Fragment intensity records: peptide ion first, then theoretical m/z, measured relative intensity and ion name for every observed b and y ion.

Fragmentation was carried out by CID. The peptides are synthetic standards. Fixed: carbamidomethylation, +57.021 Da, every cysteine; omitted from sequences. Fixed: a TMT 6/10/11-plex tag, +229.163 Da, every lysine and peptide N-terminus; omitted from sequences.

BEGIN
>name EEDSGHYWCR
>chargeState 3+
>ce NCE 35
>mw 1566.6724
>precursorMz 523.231
idx  Ion m/z  Abund (%)  assignment
1  175.119  6.0  y1
2  335.150  7.0  y2
3  342.650  1.0  y4 2+
4  359.213  3.0  b1
5  411.179  44.0  y5 2+
6  439.690  6.0  y6 2+
7  442.701  41.0  b6 2+
8  483.206  72.0  y7 2+
9  488.255  10.0  b2
10  540.719  4.0  y8 2+
11  603.282  100.0  b3
12  605.241  7.0  y9 2+
13  617.272  4.0  b8 2+
14  684.292  85.0  y4
15  690.314  7.0  b4
16  697.288  7.0  b9 2+
17  747.336  47.0  b5
18  821.351  2.0  y5
19  884.395  4.0  b6
END

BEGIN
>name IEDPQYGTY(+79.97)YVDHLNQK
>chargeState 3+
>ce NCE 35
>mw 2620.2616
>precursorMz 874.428
idx  Ion m/z  Abund (%)  assignment
1  343.254  6.0  b1
2  376.276  12.0  y1
3  434.764  14.0  y5 2+
4  472.297  10.0  b2
5  492.277  5.0  y6 2+
6  504.334  8.0  y2
7  541.811  2.0  y7 2+
8  587.324  100.0  b3
9  618.377  32.0  y3
10  623.343  3.0  y8 2+
11  684.377  2.0  b4
12  731.461  21.0  y4
13  744.858  4.0  y9 2+
14  795.382  5.0  y10 2+
15  812.435  12.0  b5
16  823.893  11.0  y11 2+
17  868.520  4.0  y5
18  905.424  10.0  y12 2+
19  945.911  17.0  b13 2+
20  969.453  16.0  y13 2+
21  975.498  14.0  b6
22  983.547  16.0  y6
23  1002.453  11.0  b14 2+
24  1017.980  99.0  y14 2+
25  1032.520  7.0  b7
26  1059.475  7.0  b15 2+
27  1075.493  7.0  y15 2+
28  1082.616  6.0  y7
29  1123.504  10.0  b16 2+
30  1133.568  3.0  b8
31  1245.679  3.0  y8
32  1376.597  2.0  b9
33  1539.661  1.0  b10
34  1589.756  2.0  y10
35  1638.729  3.0  b11
36  1646.778  1.0  y11
37  1753.756  7.0  b12
END

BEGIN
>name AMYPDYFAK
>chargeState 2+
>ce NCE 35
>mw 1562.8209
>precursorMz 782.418
idx  Ion m/z  Abund (%)  assignment
1  301.207  19.0  b1
2  376.276  23.0  y1
3  432.248  39.0  b2
4  447.313  13.0  y2
5  485.266  14.0  y6 2+
6  566.797  22.0  y7 2+
7  594.381  15.0  y3
8  595.311  61.0  b3
9  692.364  3.0  b4
10  757.445  77.0  y4
11  807.391  64.0  b5
12  872.472  6.0  y5
13  969.524  100.0  y6
14  970.454  15.0  b6
15  1117.523  12.0  b7
16  1132.588  27.0  y7
17  1188.560  19.0  b8
18  1263.628  16.0  y8
END

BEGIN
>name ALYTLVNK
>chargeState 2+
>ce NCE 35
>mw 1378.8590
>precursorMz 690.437
idx  Ion m/z  Abund (%)  assignment
1  301.207  49.0  b1
2  376.276  27.0  y1
3  414.291  64.0  b2
4  490.319  80.0  y2
5  577.355  78.0  b3
6  589.387  78.0  y3
7  678.402  48.0  b4
8  702.471  40.0  y4
9  791.486  55.0  b5
10  803.519  94.0  y5
11  890.555  68.0  b6
12  966.582  100.0  y6
13  1004.598  24.0  b7
14  1079.666  66.0  y7
END

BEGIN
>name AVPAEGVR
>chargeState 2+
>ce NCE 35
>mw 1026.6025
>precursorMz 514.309
idx  Ion m/z  Abund (%)  assignment
1  175.119  27.0  y1
2  230.629  22.0  y4 2+
3  274.187  2.0  y2
4  301.207  42.0  b1
5  314.674  9.0  y6 2+
6  331.209  100.0  y3
7  400.276  82.0  b2
8  460.251  4.0  y4
9  497.328  14.0  b3
10  531.289  2.0  y5
11  568.366  18.0  b4
12  628.341  72.0  y6
13  697.408  95.0  b5
14  727.410  26.0  y7
15  754.430  39.0  b6
16  853.498  33.0  b7
END

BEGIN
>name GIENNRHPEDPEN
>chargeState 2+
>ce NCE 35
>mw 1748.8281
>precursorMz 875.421
idx  Ion m/z  Abund (%)  assignment
1  359.156  3.0  y3
2  529.318  1.0  b3
3  638.833  3.0  b9 2+
4  696.347  100.0  b10 2+
5  700.278  2.0  y6
6  809.395  4.0  b12 2+
7  837.337  2.0  y7
8  913.505  1.0  b6
9  1050.564  3.0  b7
10  1391.687  8.0  b10
END

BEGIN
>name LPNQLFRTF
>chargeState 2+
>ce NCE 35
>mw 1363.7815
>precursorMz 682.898
idx  Ion m/z  Abund (%)  assignment
1  267.134  1.0  y2
2  342.197  3.0  y5 2+
3  343.254  39.0  b1
4  406.227  3.0  y6 2+
5  423.235  2.0  y3
6  511.775  2.0  y8 2+
7  549.835  17.0  b7 2+
8  554.350  4.0  b3
9  570.303  7.0  y4
10  600.359  15.0  b8 2+
11  795.493  13.0  b5
12  811.446  2.0  y6
13  925.489  3.0  y7
14  942.561  8.0  b6
15  1022.542  100.0  y8
END

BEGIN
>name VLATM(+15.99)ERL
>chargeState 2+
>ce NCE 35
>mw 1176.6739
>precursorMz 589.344
idx  Ion m/z  Abund (%)  assignment
1  288.203  33.3  y2
2  329.239  66.7  b1
3  442.323  33.3  b2
4  523.797  100.0  b7 2+
5  849.450  66.7  y7
6  890.485  33.3  b6
END

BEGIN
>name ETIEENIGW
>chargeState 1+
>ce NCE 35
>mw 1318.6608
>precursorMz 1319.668
idx  Ion m/z  Abund (%)  assignment
1  460.260  6.0  b2
2  573.345  10.0  b3
3  702.387  26.0  b4
4  831.430  33.0  b5
5  945.473  95.0  b6
6  1058.557  100.0  b7
7  1115.578  58.0  b8
END